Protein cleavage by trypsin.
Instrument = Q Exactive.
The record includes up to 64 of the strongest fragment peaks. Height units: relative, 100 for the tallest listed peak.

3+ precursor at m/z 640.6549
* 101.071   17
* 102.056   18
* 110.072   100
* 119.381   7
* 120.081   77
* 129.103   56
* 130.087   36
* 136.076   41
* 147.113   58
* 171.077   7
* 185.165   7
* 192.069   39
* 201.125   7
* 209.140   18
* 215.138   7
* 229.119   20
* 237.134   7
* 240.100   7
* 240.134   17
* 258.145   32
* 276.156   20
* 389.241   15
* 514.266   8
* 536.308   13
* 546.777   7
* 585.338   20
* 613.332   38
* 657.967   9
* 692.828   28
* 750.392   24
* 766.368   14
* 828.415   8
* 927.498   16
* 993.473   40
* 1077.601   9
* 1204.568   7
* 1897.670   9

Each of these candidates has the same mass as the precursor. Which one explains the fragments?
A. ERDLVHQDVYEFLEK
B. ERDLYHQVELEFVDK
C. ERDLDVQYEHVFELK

ERDLVHQDVYEFLEK, listed as A.

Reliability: secure, 99%
Fragment annotation:
147.113,y1
276.156,y2
389.241,y3
536.308,y4
828.415,y6
927.498,y7
514.266,b4
613.332,b5
750.392,b6
993.473,b8
546.777,b9^2
692.828,b11^2
766.368,b12^2
129.103,y1-H2O
130.087,y1-NH3
258.145,y2-H2O
102.056,a1
585.338,a5
201.125,DL-CO internal
209.140,VH-CO internal
229.119,DL internal
237.134,VH internal
101.071,imm Q
110.072,imm H
120.081,imm F
136.076,imm Y